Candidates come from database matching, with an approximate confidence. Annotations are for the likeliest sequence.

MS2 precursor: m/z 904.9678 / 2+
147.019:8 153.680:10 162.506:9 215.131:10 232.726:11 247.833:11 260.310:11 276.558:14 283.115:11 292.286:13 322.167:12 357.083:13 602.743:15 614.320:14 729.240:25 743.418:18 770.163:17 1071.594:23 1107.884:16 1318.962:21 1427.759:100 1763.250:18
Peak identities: 743.418 [y9]; 1071.594 [y13]; 1427.759 [y17]
Top hit: FSFPGTTGSLAAAAAAAAAR
P(correct): 60%
Alternative assignments: another sequence or form (40%)
Precursor neutral mass: 1807.921 Da

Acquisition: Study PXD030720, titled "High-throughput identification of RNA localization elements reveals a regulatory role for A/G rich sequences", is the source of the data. Sample: Mus musculus. Conditions of this sample: material: RNA pull-down eluate from differentiated neuronal cell lysate; extract: desthiobiotinylated RNA affinity purification. The proteins were cleaved with trypsin. For these measurements the instrument was Q Exactive HF. Fragment m/z values are singly charged equivalents where a charge could be assigned, and as recorded otherwise.